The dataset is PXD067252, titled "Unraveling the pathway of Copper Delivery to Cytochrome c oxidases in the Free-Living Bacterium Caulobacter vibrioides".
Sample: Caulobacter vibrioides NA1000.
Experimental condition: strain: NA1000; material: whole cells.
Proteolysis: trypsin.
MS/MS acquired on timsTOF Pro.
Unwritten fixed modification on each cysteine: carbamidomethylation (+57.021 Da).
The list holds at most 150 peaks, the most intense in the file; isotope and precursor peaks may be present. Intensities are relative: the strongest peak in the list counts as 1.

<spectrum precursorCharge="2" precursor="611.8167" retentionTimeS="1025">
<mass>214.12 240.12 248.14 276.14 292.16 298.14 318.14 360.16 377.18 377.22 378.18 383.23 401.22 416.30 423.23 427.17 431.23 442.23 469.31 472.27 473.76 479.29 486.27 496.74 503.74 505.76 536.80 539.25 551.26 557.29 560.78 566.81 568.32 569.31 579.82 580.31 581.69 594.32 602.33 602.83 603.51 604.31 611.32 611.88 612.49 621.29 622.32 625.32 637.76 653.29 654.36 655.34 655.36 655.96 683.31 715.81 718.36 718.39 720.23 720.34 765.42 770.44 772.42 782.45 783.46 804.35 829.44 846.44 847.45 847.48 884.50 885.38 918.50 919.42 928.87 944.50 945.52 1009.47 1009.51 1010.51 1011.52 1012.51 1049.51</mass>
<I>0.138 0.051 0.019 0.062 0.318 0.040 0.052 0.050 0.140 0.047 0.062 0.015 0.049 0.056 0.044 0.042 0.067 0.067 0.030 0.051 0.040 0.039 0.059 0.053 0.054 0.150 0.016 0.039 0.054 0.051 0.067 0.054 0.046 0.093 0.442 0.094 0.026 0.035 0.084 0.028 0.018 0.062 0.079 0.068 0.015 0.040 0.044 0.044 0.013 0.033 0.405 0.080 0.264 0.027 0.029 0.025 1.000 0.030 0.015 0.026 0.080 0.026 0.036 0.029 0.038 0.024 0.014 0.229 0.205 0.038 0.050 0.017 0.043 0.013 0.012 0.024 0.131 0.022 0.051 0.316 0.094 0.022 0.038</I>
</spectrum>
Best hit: NVYKPAEM[Oxidation]VR (confidence 90%)
Mods: oxidation on M8 | Elemental formula: C53H87N15O16S | Monoisotopic mass: 1221.6176 Da | Cleavages seen: 4 of 9 | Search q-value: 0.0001 | Protein match: UDP-glucose 6-dehydrogenase (CCNA_02465, A0A0H3C9U8) | Location: 415-424 | Protein's organism: Caulobacter vibrioides
Fragment matches: 214.12 (b2), 298.14 (PAE internal), 360.16 (b3-NH3), 377.18 (b3), 486.27 (y4-CH4SO), 496.74 (y8-NH3 2+), 579.82 (precursor-CH4SO 2+), 602.33 (b5), 621.29 (y5), 654.36 (y6-CH4SO), 655.36 (y6-CH4SO isotope), 718.36 (y6), 782.45 (y7-CH4SO), 829.44 (y7-NH3), 846.44 (y7), 847.45 (y7 isotope), 945.52 (y8-CH4SO), 1009.51 (y8)